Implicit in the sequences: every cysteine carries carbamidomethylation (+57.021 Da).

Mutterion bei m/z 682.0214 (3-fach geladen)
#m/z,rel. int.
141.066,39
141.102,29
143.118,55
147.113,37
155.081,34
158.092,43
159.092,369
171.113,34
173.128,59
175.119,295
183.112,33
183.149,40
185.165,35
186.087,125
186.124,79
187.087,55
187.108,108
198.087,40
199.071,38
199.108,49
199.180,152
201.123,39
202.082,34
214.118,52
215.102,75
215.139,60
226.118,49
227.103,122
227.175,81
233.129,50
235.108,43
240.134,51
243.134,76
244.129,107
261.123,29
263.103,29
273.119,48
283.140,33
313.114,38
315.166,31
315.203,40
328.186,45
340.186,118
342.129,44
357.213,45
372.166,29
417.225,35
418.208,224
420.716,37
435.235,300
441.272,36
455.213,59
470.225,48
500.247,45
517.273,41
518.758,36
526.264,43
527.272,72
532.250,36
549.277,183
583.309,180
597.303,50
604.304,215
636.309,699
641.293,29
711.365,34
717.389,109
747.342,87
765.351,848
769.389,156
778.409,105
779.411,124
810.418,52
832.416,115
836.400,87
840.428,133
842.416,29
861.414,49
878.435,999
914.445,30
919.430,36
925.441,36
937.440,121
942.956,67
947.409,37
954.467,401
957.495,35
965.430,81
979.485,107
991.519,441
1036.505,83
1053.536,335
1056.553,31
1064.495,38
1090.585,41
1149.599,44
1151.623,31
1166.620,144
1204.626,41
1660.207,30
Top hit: KDPELWANVLLESNPYR - 99%
Elemental formula: C93H142N24O28; Matched intensity: 75%; Protein match: Clathrin heavy chain (cltca, A0A8P4G7Q3); Organism: Dicentrarchus labrax
Assigned peaks: 158.092 = y1-NH3, 159.092 = imm(W), 175.119 = y1, 186.087 = internal AN, 186.124 = internal NV-CO, 199.180 = internal LL-CO, 202.082 = internal SN, 214.118 = internal NV, 215.139 = internal EL-CO, 226.118 = b2-H2O, 227.103 = b2-NH3, 227.175 = internal LL, 233.129 = internal PY-CO, 243.134 = internal EL, 244.129 = b2, 261.123 = internal PY, 340.186 = internal PEL, 342.129 = internal DPE, 372.166 = internal WAN, 417.225 = y3-H2O, 418.208 = y3-NH3, 420.716 = b7²⁺, 435.235 = y3, 455.213 = internal DPEL, 470.225 = b4, 500.247 = internal ELWA, 518.758 = b9-NH3²⁺, 526.264 = internal PELW, 527.272 = b9²⁺, 532.250 = y4-NH3, 549.277 = y4, 583.309 = b5, 597.303 = internal PELWA, 636.309 = y5, 747.342 = y6-H2O, 765.351 = y6, 769.389 = b6, 779.411 = y13-NH3²⁺, 840.428 = b7, 861.414 = y7-NH3, 878.435 = y7, 937.440 = b8-NH3, 954.467 = b8, 991.519 = y8, 1036.505 = b9-NH3, 1053.536 = b9, 1090.585 = y9, 1149.599 = b10-NH3, 1166.620 = b10, 1204.626 = y10

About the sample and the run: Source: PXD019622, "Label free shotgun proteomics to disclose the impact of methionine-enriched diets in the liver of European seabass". This sample is of Dicentrarchus labrax origin. Experimental condition: material: liver; time: 85 days of feeding. The enzyme used for digestion was trypsin. The mass spectrometer used for acquisition was Q Exactive.